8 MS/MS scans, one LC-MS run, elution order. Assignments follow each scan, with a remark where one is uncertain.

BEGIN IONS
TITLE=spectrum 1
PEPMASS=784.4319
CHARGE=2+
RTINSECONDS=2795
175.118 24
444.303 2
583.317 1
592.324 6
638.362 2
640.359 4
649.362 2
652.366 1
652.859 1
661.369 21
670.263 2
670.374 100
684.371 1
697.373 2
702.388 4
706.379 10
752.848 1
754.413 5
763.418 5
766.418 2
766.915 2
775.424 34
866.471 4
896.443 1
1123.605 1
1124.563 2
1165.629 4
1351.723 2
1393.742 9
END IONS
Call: LDPVIGRDEEIRR
ID confidence: strong, 90%
Competing matches: none
Precursor mass error: +0.9 ppm
Explained intensity: 80%
Order not shown by the fragments: L1-D2, P3-D8, I11-R12
Assignments: y1 175.118 | y3 444.303 | internal PVIGRD 638.362 | y11-H2O^2 661.369 | y11^2 670.374 | y5-H2O 684.371 | b12^2 697.373 | y5 702.388 | prec-H2O^2 775.424 | b8 866.471 | b10 1124.563 | b12 1393.742

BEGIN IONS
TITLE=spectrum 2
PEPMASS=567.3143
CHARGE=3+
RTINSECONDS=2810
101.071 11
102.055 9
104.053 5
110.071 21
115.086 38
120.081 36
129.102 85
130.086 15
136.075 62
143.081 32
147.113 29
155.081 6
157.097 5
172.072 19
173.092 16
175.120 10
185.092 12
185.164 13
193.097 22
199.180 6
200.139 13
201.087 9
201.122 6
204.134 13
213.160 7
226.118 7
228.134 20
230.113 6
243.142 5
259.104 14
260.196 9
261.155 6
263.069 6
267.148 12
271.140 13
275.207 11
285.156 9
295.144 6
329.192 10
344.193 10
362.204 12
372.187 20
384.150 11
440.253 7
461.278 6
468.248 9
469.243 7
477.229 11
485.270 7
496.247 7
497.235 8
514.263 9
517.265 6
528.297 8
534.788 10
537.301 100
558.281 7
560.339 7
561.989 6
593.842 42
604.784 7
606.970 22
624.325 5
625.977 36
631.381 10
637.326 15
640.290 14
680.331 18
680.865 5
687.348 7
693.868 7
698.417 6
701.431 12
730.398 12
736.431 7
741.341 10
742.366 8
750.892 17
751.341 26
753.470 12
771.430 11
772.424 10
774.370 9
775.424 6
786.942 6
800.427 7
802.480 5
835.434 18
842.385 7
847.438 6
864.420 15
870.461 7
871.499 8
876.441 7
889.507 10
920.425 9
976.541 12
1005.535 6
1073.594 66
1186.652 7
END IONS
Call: AASGNIIPSSTGAAKAVGK
ID confidence: very strong, 99%
Competing matches: none
Precursor mass error: -3.2 ppm
Explained intensity: 41%
Order not shown by the fragments: G4-I6, G12-V17
Assignments: a2 115.086 | y1-H2O 129.102 | y1-NH3 130.086 | b2 143.081 | y1 147.113 | y2 204.134 | internal AVG 228.134 | b3 230.113 | internal SGN 259.104 | internal GNI 285.156 | internal SGNI 372.187 | b5-NH3 384.150 | b6-H2O 496.247 | b6-NH3 497.235 | b6 514.263 | y12-H2O^2 528.297 | y12^2 537.301 | y13^2 593.842 | y8 701.431 | y9 802.480 | y10-H2O 871.499 | y10 889.507 | y11 976.541 | y12 1073.594
Probable second peptide in the scan: KIVINQGLGM(+15.99)AVADKK [z=3] - y2 275.207 | y5 560.339 | y6 631.381 | y8 835.434 | y10 1005.535

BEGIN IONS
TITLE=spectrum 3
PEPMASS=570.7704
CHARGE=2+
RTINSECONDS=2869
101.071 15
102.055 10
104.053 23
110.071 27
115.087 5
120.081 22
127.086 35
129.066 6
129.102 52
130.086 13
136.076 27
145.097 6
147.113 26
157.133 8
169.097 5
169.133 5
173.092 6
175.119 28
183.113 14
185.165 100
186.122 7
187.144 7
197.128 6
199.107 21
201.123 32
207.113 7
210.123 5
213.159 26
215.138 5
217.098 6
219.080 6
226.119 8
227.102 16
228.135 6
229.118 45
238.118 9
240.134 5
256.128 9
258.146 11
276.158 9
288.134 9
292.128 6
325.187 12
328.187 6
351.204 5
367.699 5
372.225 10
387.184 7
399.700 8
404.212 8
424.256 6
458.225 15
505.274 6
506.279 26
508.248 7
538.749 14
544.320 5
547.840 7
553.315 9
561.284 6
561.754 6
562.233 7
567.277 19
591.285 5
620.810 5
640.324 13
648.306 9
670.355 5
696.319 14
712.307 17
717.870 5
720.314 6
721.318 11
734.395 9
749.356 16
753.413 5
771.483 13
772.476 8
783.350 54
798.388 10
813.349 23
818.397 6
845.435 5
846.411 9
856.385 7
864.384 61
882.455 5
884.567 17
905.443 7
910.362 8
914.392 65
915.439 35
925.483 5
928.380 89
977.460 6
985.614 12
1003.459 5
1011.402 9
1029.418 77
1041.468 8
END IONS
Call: VIDTGM(+15.99)GFER
ID confidence: very strong, 99%
Competing matches: none
Precursor mass error: -1.6 ppm
Explained intensity: 30%
Order not shown by the fragments: G5-M6, G7-E9
Assignments: imm(E) 102.055 | imm(M) 104.053 | imm(F) 120.081 | y1 175.119 | a2 185.165 | b2 213.159 | b3 328.187 | internal IDTG 387.184 | y4 508.248 | y5-CH4SO 591.285 | y6-CH4SO 648.306 | y6 712.307 | y7-CH4SO 749.356 | y7 813.349 | y8-CH4SO 864.384 | y8-H2O 910.362 | y8 928.380 | y9 1041.468
Probable second peptide in the scan: IDMSEYQEK [z=2] - y1 147.113 | b2 229.118 | y3 404.212 | y4 567.277 | y5 696.319 | y6 783.350 | y7 914.392 | y8 1029.418

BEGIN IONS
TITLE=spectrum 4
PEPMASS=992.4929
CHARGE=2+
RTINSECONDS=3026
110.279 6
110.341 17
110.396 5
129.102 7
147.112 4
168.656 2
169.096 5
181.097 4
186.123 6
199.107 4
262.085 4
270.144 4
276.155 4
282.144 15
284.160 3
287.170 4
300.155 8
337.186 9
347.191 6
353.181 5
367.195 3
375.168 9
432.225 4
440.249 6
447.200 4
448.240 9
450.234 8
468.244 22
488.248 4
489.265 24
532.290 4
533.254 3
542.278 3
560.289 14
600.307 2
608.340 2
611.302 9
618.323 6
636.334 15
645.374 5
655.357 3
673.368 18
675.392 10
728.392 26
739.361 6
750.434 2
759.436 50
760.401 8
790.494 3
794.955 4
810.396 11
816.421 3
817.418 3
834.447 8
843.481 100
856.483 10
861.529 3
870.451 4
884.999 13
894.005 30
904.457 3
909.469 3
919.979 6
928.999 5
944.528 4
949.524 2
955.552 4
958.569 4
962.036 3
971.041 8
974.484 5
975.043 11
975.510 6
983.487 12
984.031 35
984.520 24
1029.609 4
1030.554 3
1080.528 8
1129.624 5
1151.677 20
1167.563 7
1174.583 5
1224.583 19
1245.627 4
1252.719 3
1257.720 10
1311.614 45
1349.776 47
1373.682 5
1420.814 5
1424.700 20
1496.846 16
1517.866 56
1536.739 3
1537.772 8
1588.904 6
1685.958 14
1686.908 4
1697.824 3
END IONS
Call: GKTC(+57.02)LISGSGNVAQYTAEK
ID confidence: very strong, 99%
Competing matches: none
Precursor mass error: -1.0 ppm
Explained intensity: 28%
Order not shown by the fragments: G1-K2, G10-N11
Assignments: y1-H2O 129.102 | y1 147.112 | b2-NH3 169.096 | b2 186.123 | b3-NH3 270.144 | y2 276.155 | b3 287.170 | y3 347.191 | internal TC(+57.02)L 375.168 | b4 447.200 | y4 448.240 | a5 532.290 | b5-H2O 542.278 | b5 560.289 | y5 611.302 | a6 645.374 | b6-H2O 655.357 | b6 673.368 | y6 739.361 | b7 760.401 | y7 810.396 | b8 817.418 | b9 904.457 | y8 909.469 | prec-H2O^2 983.487 | y10 1080.528 | y11 1167.563 | b12 1174.583 | y12 1224.583 | b13 1245.627 | y13 1311.614 | b14 1373.682 | y14 1424.700 | b15 1536.739 | y15 1537.772 | y16 1697.824

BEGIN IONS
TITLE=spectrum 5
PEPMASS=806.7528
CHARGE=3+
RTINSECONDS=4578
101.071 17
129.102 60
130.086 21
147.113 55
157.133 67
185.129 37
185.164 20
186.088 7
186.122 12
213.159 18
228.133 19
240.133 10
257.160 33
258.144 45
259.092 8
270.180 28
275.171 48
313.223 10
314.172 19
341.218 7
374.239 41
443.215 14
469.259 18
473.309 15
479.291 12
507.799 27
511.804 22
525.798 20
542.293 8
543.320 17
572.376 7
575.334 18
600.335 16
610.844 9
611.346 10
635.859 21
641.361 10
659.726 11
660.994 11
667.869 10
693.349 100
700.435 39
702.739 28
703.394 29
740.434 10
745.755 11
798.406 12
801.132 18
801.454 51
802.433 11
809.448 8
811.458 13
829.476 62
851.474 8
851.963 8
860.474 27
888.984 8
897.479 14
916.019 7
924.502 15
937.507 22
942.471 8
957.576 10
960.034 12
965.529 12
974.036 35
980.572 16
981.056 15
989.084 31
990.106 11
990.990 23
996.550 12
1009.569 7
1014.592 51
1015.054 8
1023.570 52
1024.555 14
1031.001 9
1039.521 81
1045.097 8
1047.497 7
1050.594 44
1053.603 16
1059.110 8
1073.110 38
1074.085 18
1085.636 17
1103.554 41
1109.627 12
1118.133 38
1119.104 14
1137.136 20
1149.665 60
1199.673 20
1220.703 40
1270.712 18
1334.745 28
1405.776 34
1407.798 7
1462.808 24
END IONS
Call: LVGAPPGYVGYDEGGQLTEAIRR
ID confidence: weak, 60%
Competing matches: none
Assignments: imm(Q) 101.071 | a2 185.164 | b2 213.159 | b3 270.180 | a4 313.223 | b4 341.218 | y10-NH3^2 542.293 | y17^2 942.471 | y18^2 990.990 | y19-NH3^2 1031.001 | y19^2 1039.521 | y21^2 1103.554
Probable second peptide in the scan: AIEEPLRQIVANAGKEGAVVVQK [z=3] - y1 147.113 | b2 185.129 | y2 275.171 | b3 314.172 | y3 374.239 | b4 443.215 | y4 473.309 | y5 572.376 | y7 700.435 | b7 809.448 | y8 829.476 | b8 937.507 | y9 957.576 | y10 1014.592 | b9 1050.594 | y11 1085.636 | b10 1149.665 | y12 1199.673 | b11 1220.703 | y13 1270.712 | b12 1334.745 | b13 1405.776 | b14 1462.808

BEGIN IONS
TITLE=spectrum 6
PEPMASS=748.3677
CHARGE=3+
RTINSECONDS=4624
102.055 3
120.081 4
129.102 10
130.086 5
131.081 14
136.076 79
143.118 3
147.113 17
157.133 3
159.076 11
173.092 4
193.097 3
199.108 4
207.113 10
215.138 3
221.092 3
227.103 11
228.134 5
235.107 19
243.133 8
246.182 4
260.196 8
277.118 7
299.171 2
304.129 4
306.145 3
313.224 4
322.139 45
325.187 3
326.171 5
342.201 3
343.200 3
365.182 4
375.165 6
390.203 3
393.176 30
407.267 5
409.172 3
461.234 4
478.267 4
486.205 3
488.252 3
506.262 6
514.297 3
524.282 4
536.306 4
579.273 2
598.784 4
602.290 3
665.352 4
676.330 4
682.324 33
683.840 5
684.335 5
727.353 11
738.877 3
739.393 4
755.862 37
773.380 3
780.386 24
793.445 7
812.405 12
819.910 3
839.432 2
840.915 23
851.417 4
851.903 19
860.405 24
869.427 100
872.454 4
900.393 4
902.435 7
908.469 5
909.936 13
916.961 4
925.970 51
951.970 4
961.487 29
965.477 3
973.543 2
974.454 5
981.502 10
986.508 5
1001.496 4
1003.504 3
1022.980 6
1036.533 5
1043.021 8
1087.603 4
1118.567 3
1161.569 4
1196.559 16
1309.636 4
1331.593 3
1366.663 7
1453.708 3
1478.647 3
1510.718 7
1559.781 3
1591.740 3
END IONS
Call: SAYALGGLGSGIC(+57.02)QDKEEFLK
ID confidence: very strong, 99%
Competing matches: none
Precursor mass error: -5.7 ppm
Explained intensity: 68%
Order not shown by the fragments: S1-A2
Assignments: imm(E) 102.055 | imm(F) 120.081 | y1-H2O 129.102 | y1-NH3 130.086 | a2 131.081 | imm(Y) 136.076 | y1 147.113 | b2 159.076 | internal AY-CO 207.113 | internal LGG 228.134 | internal AY 235.107 | y2 260.196 | internal EF 277.118 | internal ALGG 299.171 | b3-H2O 304.129 | internal AYA 306.145 | b3 322.139 | a4 365.182 | b4-H2O 375.165 | internal EFL 390.203 | b4 393.176 | y3 407.267 | a5 478.267 | b5-H2O 488.252 | b5 506.262 | y4 536.306 | y9^2 598.784 | b7-H2O 602.290 | y5 665.352 | y11^2 683.840 | y12^2 727.353 | y13^2 755.862 | y6 793.445 | y14^2 812.405 | y15^2 840.915 | y16^2 869.427 | y7 908.469 | y17-H2O^2 916.961 | y17^2 925.970 | y18^2 961.487 | y8 1036.533 | y19^2 1043.021 | y9 1196.559 | y10 1309.636 | y11 1366.663 | y12 1453.708 | y13 1510.718

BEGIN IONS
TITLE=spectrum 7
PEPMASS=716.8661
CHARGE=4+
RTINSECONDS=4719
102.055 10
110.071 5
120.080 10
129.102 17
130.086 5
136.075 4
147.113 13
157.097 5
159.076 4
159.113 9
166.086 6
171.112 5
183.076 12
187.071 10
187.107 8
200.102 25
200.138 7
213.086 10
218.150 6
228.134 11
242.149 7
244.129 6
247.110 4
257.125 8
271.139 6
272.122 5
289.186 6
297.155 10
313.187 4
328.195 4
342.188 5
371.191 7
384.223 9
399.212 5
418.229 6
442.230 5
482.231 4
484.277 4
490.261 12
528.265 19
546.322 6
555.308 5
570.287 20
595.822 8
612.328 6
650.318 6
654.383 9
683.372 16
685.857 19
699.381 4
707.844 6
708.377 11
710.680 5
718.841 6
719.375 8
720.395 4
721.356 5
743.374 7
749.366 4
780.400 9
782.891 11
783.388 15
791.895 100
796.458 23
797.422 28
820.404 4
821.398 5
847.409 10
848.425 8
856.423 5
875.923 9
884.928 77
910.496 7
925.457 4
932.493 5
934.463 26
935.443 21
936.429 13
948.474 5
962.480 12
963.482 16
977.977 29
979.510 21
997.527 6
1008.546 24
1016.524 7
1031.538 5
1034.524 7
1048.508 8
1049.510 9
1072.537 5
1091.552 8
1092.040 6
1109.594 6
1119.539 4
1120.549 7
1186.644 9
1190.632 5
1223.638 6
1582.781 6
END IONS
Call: AQGVDVINLSVGEPDFNTPDHIKEAAK
ID confidence: very strong, 99%
Competing matches: none
Precursor mass error: +0.0 ppm
Explained intensity: 69%
Order not shown by the fragments: A1-Q2, V4-V6, P19-D20, H21-I22
Assignments: imm(E) 102.055 | imm(H) 110.071 | imm(F) 120.080 | y1-H2O 129.102 | y1-NH3 130.086 | y1 147.113 | internal GV 157.097 | internal GE-CO 159.076 | internal SV-CO 159.113 | b2-NH3 183.076 | internal GE 187.071 | internal SV 187.107 | b2 200.102 | y2-H2O 200.138 | internal PD 213.086 | y2 218.150 | internal IN 228.134 | internal SVG 244.129 | b3 257.125 | internal GVD 272.122 | y3 289.186 | internal GVDV 371.191 | y4 418.229 | internal DVIN 442.230 | y14^3 528.265 | y5 546.322 | y10^2 555.308 | b6 570.287 | y11^2 612.328 | b7 683.372 | y12^2 685.857 | y13^2 743.374 | y14-H2O^2 782.891 | y14-NH3^2 783.388 | y14^2 791.895 | y7 796.458 | b8 797.422 | y15-H2O^2 847.409 | y15^2 856.423 | y16-H2O^2 875.923 | y16^2 884.928 | b9 910.496 | y17-H2O^2 925.457 | y17^2 934.463 | y18^2 977.977 | b10-H2O 979.510 | b10 997.527 | y9 1008.546 | y19^2 1034.524 | y20^2 1091.552 | y10 1109.594 | y11 1223.638 | y14 1582.781
Probable second peptide in the scan: LGAAAIDAIM(+15.99)EGQR [z=2] - b2 171.112 | b3 242.149 | b4 313.187 | b5 384.223 | y6 749.366 | y9 1048.508 | b11 1072.537 | y10 1119.539

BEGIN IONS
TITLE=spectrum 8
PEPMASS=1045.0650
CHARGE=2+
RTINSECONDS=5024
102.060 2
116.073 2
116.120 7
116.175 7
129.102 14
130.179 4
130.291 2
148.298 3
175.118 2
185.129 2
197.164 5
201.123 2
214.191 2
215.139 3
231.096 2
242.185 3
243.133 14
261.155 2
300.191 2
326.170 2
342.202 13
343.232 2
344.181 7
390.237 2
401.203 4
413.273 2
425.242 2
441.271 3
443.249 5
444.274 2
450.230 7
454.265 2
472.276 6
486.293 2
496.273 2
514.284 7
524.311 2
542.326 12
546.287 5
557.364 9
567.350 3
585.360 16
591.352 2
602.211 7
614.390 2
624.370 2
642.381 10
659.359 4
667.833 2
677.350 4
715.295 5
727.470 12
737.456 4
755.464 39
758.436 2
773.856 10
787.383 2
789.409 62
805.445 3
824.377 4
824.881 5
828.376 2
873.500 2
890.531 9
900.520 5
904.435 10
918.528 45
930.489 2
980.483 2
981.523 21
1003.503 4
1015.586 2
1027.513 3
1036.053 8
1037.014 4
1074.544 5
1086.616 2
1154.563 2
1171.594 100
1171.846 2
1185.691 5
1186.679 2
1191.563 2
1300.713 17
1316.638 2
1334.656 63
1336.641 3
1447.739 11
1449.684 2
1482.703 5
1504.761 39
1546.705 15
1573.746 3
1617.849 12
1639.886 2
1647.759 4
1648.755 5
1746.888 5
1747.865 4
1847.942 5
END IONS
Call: KITELGIYPAVDPLESTSR
ID confidence: very strong, 99%
Competing matches: none
Precursor mass error: +2.5 ppm
Explained intensity: 69%
Order not shown by the fragments: K1-I2, P13-E15, S16-S18
Assignments: y1 175.118 | a2 214.191 | internal IT 215.139 | internal TE 231.096 | b2 242.185 | internal DPL 326.170 | b3 343.232 | internal ITE 344.181 | internal TELG 401.203 | internal VDPL 425.242 | y4 450.230 | b4-H2O 454.265 | b4 472.276 | a5 557.364 | b5-H2O 567.350 | b5 585.360 | a6 614.390 | b6-H2O 624.370 | b6 642.381 | y12^2 667.833 | a7 727.470 | b7-H2O 737.456 | b7 755.464 | y7 789.409 | a8 890.531 | b8-H2O 900.520 | y8 904.435 | b8 918.528 | y9 1003.503 | b9 1015.586 | prec-H2O^2 1036.053 | y10 1074.544 | b10 1086.616 | y11-NH3 1154.563 | y11 1171.594 | b11 1185.691 | b12 1300.713 | y12-H2O 1316.638 | y12 1334.656 | y13 1447.739 | y14 1504.761 | y15 1617.849 | b15 1639.886 | y16 1746.888 | y17 1847.942
Probable second peptide in the scan: LEVVTPEENM(+15.99)GDVIGDLNK [z=2] - b2 243.133 | y2 261.155 | b3 342.202 | b4 441.271 | y5 546.287 | y7 758.436 | y9 930.489 | y11 1191.563 | y14 1546.705 | y15 1647.759

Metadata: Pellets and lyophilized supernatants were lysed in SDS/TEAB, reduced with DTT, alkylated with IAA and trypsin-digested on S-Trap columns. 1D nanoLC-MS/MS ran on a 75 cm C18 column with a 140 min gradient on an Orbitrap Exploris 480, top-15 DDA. Proteolysis: trypsin. Instrument: Orbitrap Exploris 480 (fragmentation by HCD).